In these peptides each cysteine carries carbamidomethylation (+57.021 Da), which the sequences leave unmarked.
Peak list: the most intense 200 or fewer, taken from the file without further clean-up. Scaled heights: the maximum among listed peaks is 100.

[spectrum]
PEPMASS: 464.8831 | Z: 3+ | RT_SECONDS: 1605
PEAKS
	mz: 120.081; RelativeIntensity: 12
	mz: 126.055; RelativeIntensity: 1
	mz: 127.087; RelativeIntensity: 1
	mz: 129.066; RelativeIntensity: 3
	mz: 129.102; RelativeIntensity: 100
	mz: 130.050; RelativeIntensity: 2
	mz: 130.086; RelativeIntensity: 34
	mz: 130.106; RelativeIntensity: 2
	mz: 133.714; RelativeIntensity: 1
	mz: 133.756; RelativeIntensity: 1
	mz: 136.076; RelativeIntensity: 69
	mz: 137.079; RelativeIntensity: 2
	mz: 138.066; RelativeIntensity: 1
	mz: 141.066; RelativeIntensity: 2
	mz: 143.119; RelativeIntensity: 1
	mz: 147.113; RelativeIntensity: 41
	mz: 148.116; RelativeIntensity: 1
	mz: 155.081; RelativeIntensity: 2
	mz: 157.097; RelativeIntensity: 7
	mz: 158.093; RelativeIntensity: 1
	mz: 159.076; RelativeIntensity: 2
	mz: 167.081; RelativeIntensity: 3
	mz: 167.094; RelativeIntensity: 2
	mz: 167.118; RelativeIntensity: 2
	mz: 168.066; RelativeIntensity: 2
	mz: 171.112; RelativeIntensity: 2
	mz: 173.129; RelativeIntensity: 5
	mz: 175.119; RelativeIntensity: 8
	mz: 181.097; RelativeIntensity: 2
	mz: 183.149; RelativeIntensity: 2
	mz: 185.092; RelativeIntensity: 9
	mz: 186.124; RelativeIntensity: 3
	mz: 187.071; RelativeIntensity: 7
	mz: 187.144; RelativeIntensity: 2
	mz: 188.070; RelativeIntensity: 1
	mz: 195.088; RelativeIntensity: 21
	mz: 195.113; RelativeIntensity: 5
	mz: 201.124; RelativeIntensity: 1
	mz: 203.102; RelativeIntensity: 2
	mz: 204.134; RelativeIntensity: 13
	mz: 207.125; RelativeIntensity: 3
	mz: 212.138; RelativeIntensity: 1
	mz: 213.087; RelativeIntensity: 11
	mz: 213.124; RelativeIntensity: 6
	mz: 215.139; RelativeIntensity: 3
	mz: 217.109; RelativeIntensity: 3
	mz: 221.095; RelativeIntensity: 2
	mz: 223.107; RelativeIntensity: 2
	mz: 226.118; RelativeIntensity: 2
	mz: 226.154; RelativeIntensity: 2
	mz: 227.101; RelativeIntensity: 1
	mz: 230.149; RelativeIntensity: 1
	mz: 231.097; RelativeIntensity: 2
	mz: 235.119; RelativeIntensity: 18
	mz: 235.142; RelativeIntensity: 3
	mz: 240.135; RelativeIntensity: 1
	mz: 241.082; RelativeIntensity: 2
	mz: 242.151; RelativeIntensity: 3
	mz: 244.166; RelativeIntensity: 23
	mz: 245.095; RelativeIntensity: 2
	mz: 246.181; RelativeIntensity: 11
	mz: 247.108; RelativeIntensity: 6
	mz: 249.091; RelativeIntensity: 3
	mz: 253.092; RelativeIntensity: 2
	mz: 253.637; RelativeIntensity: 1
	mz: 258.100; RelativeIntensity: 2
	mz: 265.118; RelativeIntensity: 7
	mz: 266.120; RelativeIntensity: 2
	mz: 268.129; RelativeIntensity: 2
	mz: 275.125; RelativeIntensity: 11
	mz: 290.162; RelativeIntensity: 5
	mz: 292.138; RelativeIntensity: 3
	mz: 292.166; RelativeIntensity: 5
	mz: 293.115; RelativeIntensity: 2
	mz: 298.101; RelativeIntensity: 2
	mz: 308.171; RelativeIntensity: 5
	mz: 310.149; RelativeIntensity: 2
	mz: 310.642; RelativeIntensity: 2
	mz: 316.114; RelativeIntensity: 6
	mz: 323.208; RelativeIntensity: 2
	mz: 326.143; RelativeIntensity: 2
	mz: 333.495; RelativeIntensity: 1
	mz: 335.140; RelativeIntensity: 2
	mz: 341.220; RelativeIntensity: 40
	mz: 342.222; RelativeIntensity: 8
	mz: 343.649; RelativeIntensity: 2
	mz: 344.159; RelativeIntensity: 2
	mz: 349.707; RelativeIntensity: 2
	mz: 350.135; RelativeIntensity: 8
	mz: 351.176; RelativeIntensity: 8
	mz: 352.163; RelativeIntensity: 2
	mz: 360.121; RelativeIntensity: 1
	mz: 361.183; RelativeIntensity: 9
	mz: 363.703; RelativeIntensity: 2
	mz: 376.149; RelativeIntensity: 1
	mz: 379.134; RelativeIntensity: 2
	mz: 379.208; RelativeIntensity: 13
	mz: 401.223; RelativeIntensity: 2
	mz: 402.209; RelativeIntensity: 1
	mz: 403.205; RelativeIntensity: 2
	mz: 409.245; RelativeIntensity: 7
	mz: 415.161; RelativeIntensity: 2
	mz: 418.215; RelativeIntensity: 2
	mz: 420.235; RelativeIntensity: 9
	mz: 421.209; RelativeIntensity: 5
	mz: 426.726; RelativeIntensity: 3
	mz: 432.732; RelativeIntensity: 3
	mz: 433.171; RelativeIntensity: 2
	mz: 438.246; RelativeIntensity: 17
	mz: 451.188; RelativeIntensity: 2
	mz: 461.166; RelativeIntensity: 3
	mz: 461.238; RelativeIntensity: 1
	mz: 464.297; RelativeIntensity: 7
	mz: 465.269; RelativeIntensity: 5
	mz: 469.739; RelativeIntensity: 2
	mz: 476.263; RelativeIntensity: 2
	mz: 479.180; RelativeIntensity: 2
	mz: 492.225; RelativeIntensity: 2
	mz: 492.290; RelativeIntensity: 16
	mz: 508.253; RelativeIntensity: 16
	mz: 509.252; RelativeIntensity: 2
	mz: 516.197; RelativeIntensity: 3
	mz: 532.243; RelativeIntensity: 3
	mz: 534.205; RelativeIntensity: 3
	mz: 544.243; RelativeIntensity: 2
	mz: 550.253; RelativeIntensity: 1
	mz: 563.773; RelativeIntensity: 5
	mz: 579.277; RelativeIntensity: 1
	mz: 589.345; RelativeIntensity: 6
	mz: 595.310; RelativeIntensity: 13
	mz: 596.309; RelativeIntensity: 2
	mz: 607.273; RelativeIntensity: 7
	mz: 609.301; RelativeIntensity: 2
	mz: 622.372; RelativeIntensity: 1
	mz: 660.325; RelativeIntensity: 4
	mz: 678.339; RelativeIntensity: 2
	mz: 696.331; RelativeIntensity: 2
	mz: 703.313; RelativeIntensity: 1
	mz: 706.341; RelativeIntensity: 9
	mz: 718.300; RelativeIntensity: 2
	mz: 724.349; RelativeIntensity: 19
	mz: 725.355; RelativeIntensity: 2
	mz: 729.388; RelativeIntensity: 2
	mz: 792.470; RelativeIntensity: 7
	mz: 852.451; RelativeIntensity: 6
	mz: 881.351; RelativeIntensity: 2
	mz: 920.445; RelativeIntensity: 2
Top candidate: M[Oxidation]TEYKEGEYVK (confidence 99%)
Mods: oxidation on M1; Precursor error: -0.3 ppm; Matched intensity: 44%; Organism: Treponema denticola; Order not shown by the fragments: M1-T2, G7-E8
Identified fragments: [(129.10, "y1-H2O+"), (136.08, "imm Y"), (147.11, "y1+"), (130.09, "y1-NH3+"), (724.35, "y6+"), (508.25, "y8++"), (595.31, "y5+"), (246.18, "y2+"), (185.09, "b2-CH4SO+"), (706.34, "y6-H2O+"), (350.14, "a3+"), (409.25, "y3+"), (852.45, "y7+"), (316.11, "internal EGE"), (421.21, "internal EYK"), (563.77, "y9-H2O++"), (249.09, "b2+"), (426.73, "y7++"), (137.08, "imm Y 13C"), (130.11, "y1-H2O+ 13C"), (725.36, "y6+ 13C"), (418.22, "y7-NH3++"), (479.18, "internal EGEY"), (326.14, "b5-H2O++"), (298.10, "internal EGE-H2O"), (596.31, "y5+ 13C"), (221.10, "a2+"), (550.25, "internal EYKE"), (360.12, "b3-H2O+"), (148.12, "y1+ 13C")]
Likely interfering peptide: HGIAIPHGK (2+, m/z 465.27): b2+ 195.09, y2+ 204.13, b3+ 308.17, b4+ 379.21, y4+ 438.25, b5+ 492.29, b6+ 589.35, y6+ 622.37, y8+ 792.47

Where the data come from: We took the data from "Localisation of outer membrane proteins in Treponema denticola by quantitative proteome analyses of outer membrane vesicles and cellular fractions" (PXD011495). The material is from Treponema denticola ATCC 35405. The sample: strain: ATCC 35405. Protein digestion was performed with trypsin. The mass spectrometer used for acquisition was Q Exactive.